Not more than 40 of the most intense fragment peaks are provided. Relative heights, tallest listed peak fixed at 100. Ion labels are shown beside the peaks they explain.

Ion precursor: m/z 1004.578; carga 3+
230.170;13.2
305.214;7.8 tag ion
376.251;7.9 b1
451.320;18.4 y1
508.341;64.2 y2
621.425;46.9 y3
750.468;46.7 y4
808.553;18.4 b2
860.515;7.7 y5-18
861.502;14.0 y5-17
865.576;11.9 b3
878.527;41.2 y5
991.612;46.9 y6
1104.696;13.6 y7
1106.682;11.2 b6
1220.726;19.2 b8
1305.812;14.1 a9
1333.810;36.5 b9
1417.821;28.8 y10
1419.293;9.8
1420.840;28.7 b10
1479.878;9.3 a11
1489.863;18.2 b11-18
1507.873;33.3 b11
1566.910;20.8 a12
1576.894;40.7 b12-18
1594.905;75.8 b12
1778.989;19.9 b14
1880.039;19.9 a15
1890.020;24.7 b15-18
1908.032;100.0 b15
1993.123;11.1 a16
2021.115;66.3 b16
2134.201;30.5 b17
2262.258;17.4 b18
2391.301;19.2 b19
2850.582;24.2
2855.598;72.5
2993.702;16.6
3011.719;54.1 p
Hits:
1) (tmtpro)-AK(tmtpro)GPGSGGLSSSPSEILQELGK(tmtpro) | 0.99
Modifications: a TMTpro tag on the N-terminus, a TMTpro tag on K2 and a TMTpro tag on K22 | Bonds covered: 17 of 21 | Neutral mass: 3010.712 Da | Order not shown by the fragments: P4-S6, P13-S14

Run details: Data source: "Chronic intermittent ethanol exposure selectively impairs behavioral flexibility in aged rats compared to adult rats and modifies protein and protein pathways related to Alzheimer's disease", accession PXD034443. Organism: Rattus norvegicus. Sample conditions: material: hippocampus; time: young adult (8 weeks old at start); tmt mix: ethanol gavage and water gavage rats; fraction: 10. Enzymatic digestion was performed using trypsin. Mass spectrometer used: Q Exactive HF.